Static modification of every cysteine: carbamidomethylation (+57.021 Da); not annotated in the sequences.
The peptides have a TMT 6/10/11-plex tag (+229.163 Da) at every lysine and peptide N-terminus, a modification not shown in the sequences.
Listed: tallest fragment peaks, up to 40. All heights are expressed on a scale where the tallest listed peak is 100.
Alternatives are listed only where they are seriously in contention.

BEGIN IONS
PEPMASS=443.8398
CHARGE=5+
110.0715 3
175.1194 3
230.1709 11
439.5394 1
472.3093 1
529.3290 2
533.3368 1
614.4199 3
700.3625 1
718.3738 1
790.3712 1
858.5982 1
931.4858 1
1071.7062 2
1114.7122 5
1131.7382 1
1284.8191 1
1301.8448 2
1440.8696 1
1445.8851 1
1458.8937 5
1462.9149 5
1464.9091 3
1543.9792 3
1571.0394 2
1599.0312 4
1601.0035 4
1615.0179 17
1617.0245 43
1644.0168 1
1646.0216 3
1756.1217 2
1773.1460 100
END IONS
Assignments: 175.1194 y(1), 790.3712 y(6), 718.3738 b(4), 931.4858 b(6), 700.3625 b(4)-18, 110.0715 imm(H), 230.1709 tag ion
Putative peptide: YSHTVNHKPMVCQR (confidence 0.90)
Chemical formula: C90[13C]8H157N27[15N]2O25S2
Calculated mass: 2214.1556 Da
Bond coverage: 4 of 13
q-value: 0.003
Organism: Homo sapiens
Measured neutral mass: 2214.163 Da
Order not fixed by the main ion series: Y1-T4, V5-N6, H7-K8, P9-Q13

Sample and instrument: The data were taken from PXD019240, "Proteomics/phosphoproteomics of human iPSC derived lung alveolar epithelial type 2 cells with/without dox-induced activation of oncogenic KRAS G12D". The material is from Homo sapiens. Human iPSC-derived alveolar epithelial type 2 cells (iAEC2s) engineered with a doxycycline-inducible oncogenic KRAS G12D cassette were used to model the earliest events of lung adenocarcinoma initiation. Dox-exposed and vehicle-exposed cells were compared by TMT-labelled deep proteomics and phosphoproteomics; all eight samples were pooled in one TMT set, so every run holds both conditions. Enzyme used for proteolysis: trypsin. Recorded on Q Exactive HF-X. Fragment m/z values are singly charged equivalents where a charge could be assigned, and as recorded otherwise.